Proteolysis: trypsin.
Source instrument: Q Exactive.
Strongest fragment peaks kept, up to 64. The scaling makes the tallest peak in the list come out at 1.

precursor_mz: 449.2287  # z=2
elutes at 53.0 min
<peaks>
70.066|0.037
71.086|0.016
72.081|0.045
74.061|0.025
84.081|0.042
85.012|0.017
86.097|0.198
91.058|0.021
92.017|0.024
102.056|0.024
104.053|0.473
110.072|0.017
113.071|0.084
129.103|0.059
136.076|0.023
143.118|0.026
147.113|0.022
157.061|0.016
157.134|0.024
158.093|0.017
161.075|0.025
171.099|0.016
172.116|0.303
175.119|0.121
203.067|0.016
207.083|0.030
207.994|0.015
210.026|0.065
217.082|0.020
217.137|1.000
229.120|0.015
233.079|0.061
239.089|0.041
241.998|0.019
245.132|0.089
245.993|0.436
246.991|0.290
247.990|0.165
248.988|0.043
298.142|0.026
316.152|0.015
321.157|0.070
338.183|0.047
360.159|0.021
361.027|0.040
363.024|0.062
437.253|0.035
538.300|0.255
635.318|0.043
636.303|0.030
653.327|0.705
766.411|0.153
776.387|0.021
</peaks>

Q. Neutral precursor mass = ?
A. Using (m/z − 1.00728) × 2, the mass is 896.443 Da.

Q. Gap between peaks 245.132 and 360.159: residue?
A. The gap equals 115.027 and corresponds to aspartate (D), which has a residue mass of 115.027.

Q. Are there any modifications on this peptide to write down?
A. No, none to report.

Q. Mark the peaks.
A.
- 175.119: y1 +R
- 338.183: y2 +Y
- 437.253: y3 +V
- 538.300: y4 +T
- 653.327: y5 +D
- 766.411: y6 +I
- 245.132: b2 +MI
- 360.159: b3 +D
- 158.093: y1-NH3
- 321.157: y2-NH3
- 635.318: y5-H2O
- 636.303: y5-NH3
- 217.137: a2
- 217.082: internal-DT
- 229.120: internal-ID
- 298.142: internal-DTV-H2O
- 316.152: internal-DTV
- 72.081: immonium V
- 74.061: immonium T
- 86.097: immonium L/I
- 104.053: immonium M
- 136.076: immonium Y

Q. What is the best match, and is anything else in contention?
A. MIDTVYR
Assignment confidence: high, 99%
Close rivals: none found

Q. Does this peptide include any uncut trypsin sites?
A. It has none.

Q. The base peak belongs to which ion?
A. You are looking at a2 at m/z 217.137, which corresponds to the first 2 residues (MI), charge 1+, minus CO.

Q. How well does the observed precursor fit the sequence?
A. The m/z calculates to 449.2286, so the error is +0.3 ppm.

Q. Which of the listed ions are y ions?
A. y1, y2, y3, y4, y5 and y6.